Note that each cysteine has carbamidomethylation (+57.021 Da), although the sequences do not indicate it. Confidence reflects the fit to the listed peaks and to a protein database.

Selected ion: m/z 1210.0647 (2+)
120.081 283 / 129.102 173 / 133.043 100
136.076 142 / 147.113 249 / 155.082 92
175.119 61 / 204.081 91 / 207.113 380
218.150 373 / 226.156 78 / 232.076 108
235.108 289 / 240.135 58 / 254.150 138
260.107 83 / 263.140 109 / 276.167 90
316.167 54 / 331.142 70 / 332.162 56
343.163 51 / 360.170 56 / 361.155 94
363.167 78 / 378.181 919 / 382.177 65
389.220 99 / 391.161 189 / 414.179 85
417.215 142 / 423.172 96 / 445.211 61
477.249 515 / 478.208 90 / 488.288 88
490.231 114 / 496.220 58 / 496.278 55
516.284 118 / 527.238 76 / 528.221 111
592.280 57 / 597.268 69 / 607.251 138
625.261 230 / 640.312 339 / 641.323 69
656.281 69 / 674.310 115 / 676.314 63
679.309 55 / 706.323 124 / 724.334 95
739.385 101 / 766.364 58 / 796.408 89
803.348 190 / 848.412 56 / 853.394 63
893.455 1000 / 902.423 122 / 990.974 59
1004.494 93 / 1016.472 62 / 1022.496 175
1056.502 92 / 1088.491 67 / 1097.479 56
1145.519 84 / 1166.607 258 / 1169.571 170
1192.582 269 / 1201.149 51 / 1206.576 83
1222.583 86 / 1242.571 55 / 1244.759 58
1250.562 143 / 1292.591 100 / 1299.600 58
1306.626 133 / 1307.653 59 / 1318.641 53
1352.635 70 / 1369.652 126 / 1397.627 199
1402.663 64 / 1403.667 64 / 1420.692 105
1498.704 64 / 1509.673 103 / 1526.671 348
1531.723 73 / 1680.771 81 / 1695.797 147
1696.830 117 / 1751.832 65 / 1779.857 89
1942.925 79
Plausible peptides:
  SFFGGEVFQNHFEPGVYVCAK | high
Modified residues: only the fixed ones | Formula: C113H155N27O31S | Monoisotopic mass: 2418.1103 Da | From protein: Methionine-R-sulfoxide reductase B1 (MSRB1, Q9NZV6) | Location: 5-25 | Residues the ladder does not order: S1-F2, F8-N10
Identified fragments: 147.113: y1, 218.150: y2, 378.181: y3, 477.249: y4, 640.312: y5, 739.385: y6, 796.408: y7, 893.455: y8, 1022.496: y9, 1169.571: y10, 1306.626: y11, 1695.797: y14, 990.974: y17^2+, 235.108: b2, 382.177: b3, 496.220: b5, 625.261: b6, 724.334: b7, 1250.562: b11, 1397.627: b12, 1526.671: b13, 129.102: y1-H2O, 360.170: y3-H2O, 361.155: y3-NH3, 1004.494: y9-H2O, 1402.663: y12-H2O, 478.208: b5-H2O, 607.251: b6-H2O, 706.323: b7-H2O, 853.394: b8-H2O, 207.113: a2, 597.268: a6, 155.082: internal PG, 204.081: internal CA-CO, 232.076: internal CA, 254.150: internal PGV, 260.107: internal VC, 263.140: internal VY, 331.142: internal VCA, 343.163: internal GGEV, 391.161: internal FGGE, 414.179: internal HFE, 417.215: internal PGVY, 423.172: internal YVC, 516.284: internal PGVYV, 527.238: internal FQNH, 528.221: internal NHFE, 676.314: internal PGVYVC, 120.081: immonium F, 133.043: immonium C(cam), 136.076: immonium Y, 1403.667: y12-H2O 13C

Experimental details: This one is from Homo sapiens. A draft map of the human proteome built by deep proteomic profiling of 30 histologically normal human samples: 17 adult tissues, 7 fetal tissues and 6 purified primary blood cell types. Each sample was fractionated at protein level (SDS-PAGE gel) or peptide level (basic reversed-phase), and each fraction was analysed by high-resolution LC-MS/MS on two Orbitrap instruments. Fragmentation | HCD.